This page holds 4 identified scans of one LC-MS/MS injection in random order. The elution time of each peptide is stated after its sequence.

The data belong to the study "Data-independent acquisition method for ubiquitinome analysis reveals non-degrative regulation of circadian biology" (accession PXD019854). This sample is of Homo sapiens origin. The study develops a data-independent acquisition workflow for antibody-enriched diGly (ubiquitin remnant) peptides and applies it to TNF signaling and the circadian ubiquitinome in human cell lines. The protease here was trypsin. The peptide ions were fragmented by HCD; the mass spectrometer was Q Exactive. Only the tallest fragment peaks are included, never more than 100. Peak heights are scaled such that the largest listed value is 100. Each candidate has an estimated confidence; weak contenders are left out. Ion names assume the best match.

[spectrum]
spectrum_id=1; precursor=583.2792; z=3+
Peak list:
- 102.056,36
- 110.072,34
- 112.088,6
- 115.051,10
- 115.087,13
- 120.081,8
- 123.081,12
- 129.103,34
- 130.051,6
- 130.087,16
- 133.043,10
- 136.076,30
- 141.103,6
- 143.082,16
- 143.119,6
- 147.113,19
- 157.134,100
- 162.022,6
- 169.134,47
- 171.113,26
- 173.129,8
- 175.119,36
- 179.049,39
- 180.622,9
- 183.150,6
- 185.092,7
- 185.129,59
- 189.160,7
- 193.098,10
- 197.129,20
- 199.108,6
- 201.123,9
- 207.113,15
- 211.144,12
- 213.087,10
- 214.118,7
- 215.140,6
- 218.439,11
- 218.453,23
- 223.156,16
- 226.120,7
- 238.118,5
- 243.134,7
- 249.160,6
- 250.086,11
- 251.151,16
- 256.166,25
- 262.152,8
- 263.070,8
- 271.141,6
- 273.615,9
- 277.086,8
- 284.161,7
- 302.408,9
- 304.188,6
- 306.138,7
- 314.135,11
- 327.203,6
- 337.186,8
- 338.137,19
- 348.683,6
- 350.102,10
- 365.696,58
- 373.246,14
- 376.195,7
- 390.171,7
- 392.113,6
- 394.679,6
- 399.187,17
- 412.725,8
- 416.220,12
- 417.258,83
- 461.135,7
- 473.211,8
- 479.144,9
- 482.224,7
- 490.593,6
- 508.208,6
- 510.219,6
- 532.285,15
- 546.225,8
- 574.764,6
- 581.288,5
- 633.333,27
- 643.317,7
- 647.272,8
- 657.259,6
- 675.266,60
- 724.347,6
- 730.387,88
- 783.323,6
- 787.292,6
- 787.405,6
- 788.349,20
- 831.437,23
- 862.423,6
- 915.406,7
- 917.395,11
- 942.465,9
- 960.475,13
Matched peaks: imm. E at 102.056; imm. R-NH3 at 112.088; a2 at 169.134; y1 at 175.119; b2 at 197.129; a3 at 256.166; b3 at 284.161; int PTD at 314.135; int SDM[Oxidation] at 350.102; y5++ at 365.696; int M[Oxidation]EL at 390.171; int DM[Oxidation]E at 392.113; b4 at 399.187; y6++ at 416.220; y2 at 417.258; int SDM[Oxidation]E at 479.144; b5-CH4SO at 482.224; y3 at 532.285; b5 at 546.225; y4 at 633.333; a6 at 647.272; b6-H2O at 657.259; b6 at 675.266; b7-CH4SO at 724.347; y5 at 730.387; b7 at 788.349; y6 at 831.437; b8 at 917.395; y7-H2O at 942.465; y7 at 960.475
Leading candidate: PVSDM[Oxidation]ELETPTDK[GG]R
Confidence in the match: secure
Other possibilities: none found
Elution time: 33.6 minutes

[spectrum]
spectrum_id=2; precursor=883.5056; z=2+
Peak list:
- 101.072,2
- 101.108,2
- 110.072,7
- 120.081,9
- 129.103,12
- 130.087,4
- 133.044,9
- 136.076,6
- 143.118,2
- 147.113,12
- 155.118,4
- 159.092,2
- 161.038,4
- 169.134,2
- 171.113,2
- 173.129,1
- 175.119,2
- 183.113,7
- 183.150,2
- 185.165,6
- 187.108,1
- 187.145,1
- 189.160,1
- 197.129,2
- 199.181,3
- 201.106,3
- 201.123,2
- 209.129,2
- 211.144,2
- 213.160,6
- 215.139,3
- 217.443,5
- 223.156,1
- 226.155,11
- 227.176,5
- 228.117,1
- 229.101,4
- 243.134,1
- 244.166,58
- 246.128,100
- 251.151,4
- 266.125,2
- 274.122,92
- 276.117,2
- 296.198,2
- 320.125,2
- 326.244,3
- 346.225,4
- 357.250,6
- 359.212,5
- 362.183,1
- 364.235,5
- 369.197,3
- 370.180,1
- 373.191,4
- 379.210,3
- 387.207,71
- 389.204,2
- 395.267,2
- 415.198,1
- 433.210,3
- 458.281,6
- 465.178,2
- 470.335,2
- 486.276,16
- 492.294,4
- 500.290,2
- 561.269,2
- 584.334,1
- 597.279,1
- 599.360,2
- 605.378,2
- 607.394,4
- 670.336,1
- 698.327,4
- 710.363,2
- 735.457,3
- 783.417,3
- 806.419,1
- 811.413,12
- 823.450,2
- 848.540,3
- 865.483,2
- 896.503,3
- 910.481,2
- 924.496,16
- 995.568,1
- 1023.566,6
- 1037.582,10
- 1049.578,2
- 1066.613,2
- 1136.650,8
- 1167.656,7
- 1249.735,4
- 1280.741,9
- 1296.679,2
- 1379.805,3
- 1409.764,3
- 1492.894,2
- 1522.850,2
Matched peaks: imm. Q at 101.072; imm. K at 101.108; imm. H at 110.072; y1-H2O at 129.103; y1-NH3 at 130.087; a1 at 133.044; y1 at 147.113; imm. W at 159.092; int IP-CO at 183.150; int LV-CO at 185.165; int IT-CO at 187.145; int IT-H2O at 197.129; int IL-CO at 199.181; int IP at 211.144; int LV at 213.160; int IT at 215.139; int HL-CO at 223.156; y2-H2O at 226.155; int IL at 227.176; y2 at 244.166; a2 at 246.128; int HL at 251.151; int QH at 266.125; b2 at 274.122; int TW[Dioxidation] at 320.125; int ILV at 326.244; y3 at 357.250; a3 at 359.212; int HLI at 364.235; b3-H2O at 369.197; int IQH at 379.210; b3 at 387.207; int ITW[Dioxidation]-H2O at 415.198; int ITW[Dioxidation] at 433.210; a4 at 458.281; y4 at 470.335; b4 at 486.276; int IQHL at 492.294; int TW[Dioxidation]IQ at 561.269; y9++ at 584.334; int W[Dioxidation]IQH at 597.279; b5 at 599.360; y5 at 607.394; y6 at 735.457; y7 at 848.540; y8-NH3 at 1049.578; y8 at 1066.613; y9 at 1167.656; y10 at 1280.741; b10 at 1296.679; y11 at 1379.805; b11 at 1409.764; y12 at 1492.894; b12 at 1522.850
Leading candidate: C[Carbamidomethyl]ILVITW[Dioxidation]IQHLIPK
Confidence in the match: probable
Other possibilities: none found
Elution time: 103.1 minutes

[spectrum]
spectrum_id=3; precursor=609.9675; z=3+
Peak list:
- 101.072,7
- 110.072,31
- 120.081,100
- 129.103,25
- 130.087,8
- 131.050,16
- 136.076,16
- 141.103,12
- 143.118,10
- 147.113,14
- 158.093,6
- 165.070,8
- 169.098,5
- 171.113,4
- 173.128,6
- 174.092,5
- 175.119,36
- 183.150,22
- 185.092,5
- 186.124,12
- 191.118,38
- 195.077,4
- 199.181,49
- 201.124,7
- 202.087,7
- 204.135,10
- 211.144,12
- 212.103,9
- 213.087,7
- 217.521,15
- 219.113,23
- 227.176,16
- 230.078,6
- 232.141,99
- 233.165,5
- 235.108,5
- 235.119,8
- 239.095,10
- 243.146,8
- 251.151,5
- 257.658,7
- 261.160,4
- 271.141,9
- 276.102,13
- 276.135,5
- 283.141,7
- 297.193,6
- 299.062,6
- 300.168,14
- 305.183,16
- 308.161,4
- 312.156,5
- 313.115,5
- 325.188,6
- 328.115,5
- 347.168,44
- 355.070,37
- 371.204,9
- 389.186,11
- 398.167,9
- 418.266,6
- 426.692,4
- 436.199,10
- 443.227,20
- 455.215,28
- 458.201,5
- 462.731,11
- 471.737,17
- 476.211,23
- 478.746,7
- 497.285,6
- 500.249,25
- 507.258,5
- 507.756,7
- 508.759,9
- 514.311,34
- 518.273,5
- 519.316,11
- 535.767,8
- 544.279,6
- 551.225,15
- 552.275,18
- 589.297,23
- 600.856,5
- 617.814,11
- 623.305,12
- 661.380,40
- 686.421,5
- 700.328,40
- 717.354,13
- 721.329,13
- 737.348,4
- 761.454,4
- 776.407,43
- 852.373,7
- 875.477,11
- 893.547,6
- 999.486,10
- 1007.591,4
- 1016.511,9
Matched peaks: imm. F at 120.081; y1-NH3 at 158.093; y1 at 175.119; a2 at 183.150; b2 at 211.144; y3++ at 257.658; int PAN at 283.141; int DPAN at 398.167; b4 at 455.215; y3-NH3 at 497.285; y3 at 514.311; b6 at 623.305; y4 at 661.380; b7 at 737.348; y5 at 776.407; b8 at 852.373; y6 at 875.477
Leading candidate: PIEDPANDTVDFPK[GG]R
Confidence in the match: secure
Other possibilities: none found
Elution time: 56.3 minutes

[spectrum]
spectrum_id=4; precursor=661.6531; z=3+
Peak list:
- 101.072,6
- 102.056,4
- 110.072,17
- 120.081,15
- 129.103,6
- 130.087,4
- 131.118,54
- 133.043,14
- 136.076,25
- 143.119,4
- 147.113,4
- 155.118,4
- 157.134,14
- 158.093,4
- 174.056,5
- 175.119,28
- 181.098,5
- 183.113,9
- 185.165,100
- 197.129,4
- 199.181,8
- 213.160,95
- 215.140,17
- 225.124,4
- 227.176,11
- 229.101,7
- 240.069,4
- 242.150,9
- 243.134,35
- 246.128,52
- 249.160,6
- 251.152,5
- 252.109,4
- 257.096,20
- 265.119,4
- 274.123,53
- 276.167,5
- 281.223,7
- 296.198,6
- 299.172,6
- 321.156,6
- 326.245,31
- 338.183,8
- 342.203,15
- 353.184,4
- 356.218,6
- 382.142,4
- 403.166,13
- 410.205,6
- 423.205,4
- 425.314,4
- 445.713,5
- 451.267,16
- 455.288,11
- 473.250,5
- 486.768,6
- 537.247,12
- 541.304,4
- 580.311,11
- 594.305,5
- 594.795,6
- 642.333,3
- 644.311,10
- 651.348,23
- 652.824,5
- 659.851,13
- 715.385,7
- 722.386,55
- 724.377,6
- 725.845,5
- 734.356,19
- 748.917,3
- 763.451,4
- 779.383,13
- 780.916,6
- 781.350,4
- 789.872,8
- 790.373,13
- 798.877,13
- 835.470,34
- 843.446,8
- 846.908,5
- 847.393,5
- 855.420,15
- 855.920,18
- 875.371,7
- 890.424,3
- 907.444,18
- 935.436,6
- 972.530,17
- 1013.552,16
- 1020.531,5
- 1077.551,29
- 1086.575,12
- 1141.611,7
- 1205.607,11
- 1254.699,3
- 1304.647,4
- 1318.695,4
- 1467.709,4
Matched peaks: imm. E at 102.056; imm. H at 110.072; imm. C(cam) at 133.043; imm. Y at 136.076; y1-NH3 at 158.093; y1 at 175.119; a2 at 246.128; b2 at 274.123; y2-NH3 at 321.156; y2 at 338.183; y6-NH3++ at 353.184; int C[Carbamidomethyl]LE at 403.166; y3 at 451.267; y8++ at 486.768; y4 at 580.311; y10-NH3++ at 644.311; y5 at 651.348; y10++ at 652.824; y6 at 722.386; y11-NH3++ at 725.845; y11++ at 734.356; y12-H2O++ at 789.872; y12-H2O++ iso1 at 790.373; y12++ at 798.877; y7 at 835.470; y13-NH3++ at 846.908; y13++ at 855.420; y13++ iso1 at 855.920; y14++ at 935.436; y8 at 972.530; y9 at 1086.575; y10 at 1304.647; y11 at 1467.709
Leading candidate: IC[Carbamidomethyl]LEYW[Dioxidation]NHLAAELYR
Confidence in the match: probable
Other possibilities: none found
Elution time: 80.0 minutes